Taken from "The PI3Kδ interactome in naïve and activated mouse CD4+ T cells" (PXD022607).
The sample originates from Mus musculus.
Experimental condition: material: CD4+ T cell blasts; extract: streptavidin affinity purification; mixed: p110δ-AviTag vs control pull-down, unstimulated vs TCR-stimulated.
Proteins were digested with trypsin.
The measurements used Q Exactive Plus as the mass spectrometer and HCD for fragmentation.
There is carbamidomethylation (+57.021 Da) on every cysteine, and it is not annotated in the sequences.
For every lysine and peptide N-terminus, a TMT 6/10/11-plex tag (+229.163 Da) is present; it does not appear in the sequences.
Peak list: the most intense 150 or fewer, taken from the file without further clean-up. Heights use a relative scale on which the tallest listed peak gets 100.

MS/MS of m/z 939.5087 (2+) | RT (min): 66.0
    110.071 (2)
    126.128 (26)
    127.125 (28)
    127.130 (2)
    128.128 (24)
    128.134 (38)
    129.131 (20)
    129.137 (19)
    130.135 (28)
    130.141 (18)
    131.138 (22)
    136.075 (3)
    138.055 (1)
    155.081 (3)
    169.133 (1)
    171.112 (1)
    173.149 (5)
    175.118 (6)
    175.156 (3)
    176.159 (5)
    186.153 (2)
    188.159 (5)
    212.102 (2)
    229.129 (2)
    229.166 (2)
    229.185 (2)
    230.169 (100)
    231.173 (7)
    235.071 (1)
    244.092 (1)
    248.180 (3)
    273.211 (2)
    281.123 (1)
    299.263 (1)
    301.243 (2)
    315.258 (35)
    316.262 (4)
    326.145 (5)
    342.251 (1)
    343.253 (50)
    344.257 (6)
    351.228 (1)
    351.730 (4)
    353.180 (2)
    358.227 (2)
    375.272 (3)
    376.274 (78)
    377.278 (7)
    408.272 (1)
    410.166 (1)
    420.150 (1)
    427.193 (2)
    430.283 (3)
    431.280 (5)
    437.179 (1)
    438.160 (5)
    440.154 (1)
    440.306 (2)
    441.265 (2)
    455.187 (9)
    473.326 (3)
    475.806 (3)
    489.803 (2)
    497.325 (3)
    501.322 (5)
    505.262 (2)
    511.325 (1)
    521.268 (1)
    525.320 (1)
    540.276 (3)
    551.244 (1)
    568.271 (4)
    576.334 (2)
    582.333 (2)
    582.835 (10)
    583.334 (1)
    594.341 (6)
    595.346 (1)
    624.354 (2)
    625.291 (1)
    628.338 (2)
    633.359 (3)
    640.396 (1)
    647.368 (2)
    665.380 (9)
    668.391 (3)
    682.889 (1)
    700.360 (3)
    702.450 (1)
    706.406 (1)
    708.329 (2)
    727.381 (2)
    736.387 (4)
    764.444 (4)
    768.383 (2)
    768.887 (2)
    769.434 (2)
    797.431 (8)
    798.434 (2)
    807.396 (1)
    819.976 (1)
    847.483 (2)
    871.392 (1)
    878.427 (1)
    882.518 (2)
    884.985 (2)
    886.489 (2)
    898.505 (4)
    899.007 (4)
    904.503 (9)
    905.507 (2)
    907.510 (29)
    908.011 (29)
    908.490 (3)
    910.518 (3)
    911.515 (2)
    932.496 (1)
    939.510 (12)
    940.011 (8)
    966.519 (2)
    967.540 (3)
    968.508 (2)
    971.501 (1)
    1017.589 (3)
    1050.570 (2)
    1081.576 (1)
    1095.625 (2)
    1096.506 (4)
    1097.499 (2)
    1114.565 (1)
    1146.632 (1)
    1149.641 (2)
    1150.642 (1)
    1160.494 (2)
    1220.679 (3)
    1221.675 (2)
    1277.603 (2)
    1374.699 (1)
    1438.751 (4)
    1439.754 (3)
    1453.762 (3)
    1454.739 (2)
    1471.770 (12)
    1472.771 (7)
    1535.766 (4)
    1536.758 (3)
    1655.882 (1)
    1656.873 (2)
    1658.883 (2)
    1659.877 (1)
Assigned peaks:
| m/z | ion |
|---|---|
| 126.13 | tag reporter |
| 127.13 | tag reporter |
| 127.13 | tag reporter |
| 128.13 | tag reporter |
| 128.13 | tag reporter |
| 129.13 | tag reporter |
| 129.14 | tag reporter |
| 130.14 | tag reporter |
| 130.14 | tag reporter |
| 131.14 | tag reporter |
| 212.10 | int(PGG) |
| 230.17 | cleaved tag |
| 231.17 | cleaved tag isotope |
| 315.26 | a1+ |
| 316.26 | a1+ isotope |
| 326.15 | int(PGGN) |
| 343.25 | b1+ |
| 344.26 | b1+ isotope |
| 376.27 | y1+ |
| 377.28 | y1+ isotope |
| 440.31 | b2+ |
| 455.19 | int(PGGNE) |
| 497.33 | b3+ |
| 568.27 | int(PGGNEI) |
| 576.33 | y2-H2O+ |
| 594.34 | y2+ |
| 595.35 | y2+ isotope |
| 640.40 | a5+ |
| 647.37 | y3-H2O+ |
| 665.38 | y3+ |
| 668.39 | b5+ |
| 736.39 | y12-CH4SO++ |
| 764.44 | y4+ |
| 768.38 | y12++ |
| 768.89 | y12++ isotope |
| 769.43 | a6+ |
| 797.43 | b6+ |
| 798.43 | b6+ isotope |
| 847.48 | y5-CH4SO+ |
| 882.52 | a7+ |
| 904.50 | y6-CH4SO+ |
| 905.51 | y6-CH4SO+ isotope |
| 907.51 | precursor-CH4SO++ |
| 908.01 | precursor-CH4SO++ isotope |
| 910.52 | b7+ |
| 911.52 | b7+ isotope |
| 939.51 | precursor++ |
| 940.01 | precursor++ isotope |
| 967.54 | b8+ |
| 968.51 | y6+ |
| 1017.59 | y7-CH4SO+ |
| 1050.57 | b9-CH4SO+ |
| 1081.58 | y7+ |
| 1114.57 | b9+ |
| 1146.63 | y8-CH4SO+ |
| 1149.64 | b10-CH4SO+ |
| 1150.64 | b10-CH4SO+ isotope |
| 1220.68 | b11-CH4SO+ |
| 1221.68 | b11-CH4SO+ isotope |
| 1438.75 | b12-CH4SO+ |
| 1439.75 | b12-CH4SO+ isotope |
| 1471.77 | y12-CH4SO+ |
| 1472.77 | y12-CH4SO+ isotope |
| 1535.77 | y12+ |
| 1536.76 | y12+ isotope |
Ranked matches:
#1 LPGGNEIGM[Oxidation]VAW[Dioxidation]K - high, 90%
Modified residues: oxidation on M9 and dioxidation on W12
Chemical formula: C78[13C]8H138N18[15N]2O24S
Theoretical neutral mass: 1877.0123 Da
Error: -5.0 ppm
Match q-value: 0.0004
Source protein: Acetyl-CoA carboxylase 1 (Acaca, Q5SWU9)
Residues: 1650-1662
Species: Mus musculus
Residues whose order the peaks leave open: G4-N5